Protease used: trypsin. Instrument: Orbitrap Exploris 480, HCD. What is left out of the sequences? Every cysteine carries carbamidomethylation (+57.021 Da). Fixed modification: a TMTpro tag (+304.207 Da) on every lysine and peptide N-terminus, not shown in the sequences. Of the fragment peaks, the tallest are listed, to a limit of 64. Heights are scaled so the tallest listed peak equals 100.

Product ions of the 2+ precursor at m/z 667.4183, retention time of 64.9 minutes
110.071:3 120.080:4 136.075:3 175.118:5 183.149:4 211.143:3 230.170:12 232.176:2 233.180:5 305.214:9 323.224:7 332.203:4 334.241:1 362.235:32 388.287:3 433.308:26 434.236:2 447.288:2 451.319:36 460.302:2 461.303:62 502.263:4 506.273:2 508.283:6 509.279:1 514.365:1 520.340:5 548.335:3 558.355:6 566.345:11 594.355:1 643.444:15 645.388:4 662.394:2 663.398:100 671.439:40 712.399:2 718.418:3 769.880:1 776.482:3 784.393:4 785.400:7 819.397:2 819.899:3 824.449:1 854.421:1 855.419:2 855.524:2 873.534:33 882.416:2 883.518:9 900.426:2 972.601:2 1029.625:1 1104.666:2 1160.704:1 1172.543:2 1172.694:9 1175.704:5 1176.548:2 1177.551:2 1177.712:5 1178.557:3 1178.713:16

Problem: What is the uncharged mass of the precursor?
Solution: Subtract 1.00728 from the m/z and multiply the result by 2: 1332.822 Da.

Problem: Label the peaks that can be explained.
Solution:
| m/z | ion |
|---|---|
| 183.149 | int PI-CO |
| 211.143 | int PI |
| 305.214 | tag ion |
| 334.241 | a1 |
| 362.235 | b1 |
| 433.308 | a2 |
| 451.319 | y1 |
| 461.303 | b2 |
| 548.335 | y2-H2O |
| 558.355 | b3 |
| 566.345 | y2 |
| 643.444 | a4 |
| 645.388 | y3-H2O |
| 663.398 | y3 |
| 671.439 | b4 |
| 776.482 | y4 |
| 855.524 | a6 |
| 873.534 | y5 |
| 883.518 | b6 |
| 972.601 | y6 |

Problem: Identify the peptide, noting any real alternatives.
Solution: {"GVPIPN[Deamidated]K": "99%"}